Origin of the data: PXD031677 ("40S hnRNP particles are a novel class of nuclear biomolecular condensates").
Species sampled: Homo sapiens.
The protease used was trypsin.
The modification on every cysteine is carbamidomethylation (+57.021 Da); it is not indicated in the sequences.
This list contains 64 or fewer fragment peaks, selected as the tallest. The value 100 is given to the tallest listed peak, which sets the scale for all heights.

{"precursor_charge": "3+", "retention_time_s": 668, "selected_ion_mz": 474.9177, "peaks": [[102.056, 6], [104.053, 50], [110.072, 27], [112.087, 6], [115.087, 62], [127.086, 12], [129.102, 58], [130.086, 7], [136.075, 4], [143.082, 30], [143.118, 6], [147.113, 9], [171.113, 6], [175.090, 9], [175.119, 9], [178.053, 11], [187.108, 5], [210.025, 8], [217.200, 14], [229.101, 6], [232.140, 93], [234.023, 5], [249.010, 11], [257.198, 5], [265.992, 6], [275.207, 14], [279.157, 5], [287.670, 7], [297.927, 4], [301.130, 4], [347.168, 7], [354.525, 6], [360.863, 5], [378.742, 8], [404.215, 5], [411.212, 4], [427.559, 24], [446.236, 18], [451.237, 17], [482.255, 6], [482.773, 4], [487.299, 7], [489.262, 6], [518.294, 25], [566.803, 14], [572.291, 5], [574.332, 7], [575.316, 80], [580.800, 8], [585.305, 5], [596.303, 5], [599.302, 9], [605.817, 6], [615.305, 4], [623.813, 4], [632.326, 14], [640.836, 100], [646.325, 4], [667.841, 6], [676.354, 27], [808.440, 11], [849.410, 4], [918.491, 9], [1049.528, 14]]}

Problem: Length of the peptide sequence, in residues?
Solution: The peptide has 13 residues.

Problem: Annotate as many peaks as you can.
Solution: {"175.12": "y1+", "232.14": "y2+", "347.17": "y3+", "446.24": "y4+", "574.33": "y5+", "287.67": "y5++", "808.44": "y7+", "482.77": "y8++", "518.29": "y9++", "575.32": "y10++", "640.84": "y11++", "427.56": "y11+++", "676.35": "y12++", "451.24": "y12+++", "143.08": "b2+", "615.31": "b6+", "849.41": "b8+", "489.26": "b9++", "596.30": "b11++", "279.16": "y5-NH3++", "566.80": "y10-NH3++", "632.33": "y11-NH3++", "667.84": "y12-NH3++", "115.09": "a2+", "104.05": "imm M", "110.07": "imm H", "112.09": "imm R-NH3"}

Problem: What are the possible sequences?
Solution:
#1 AAMNARPHKVDGR | 0.99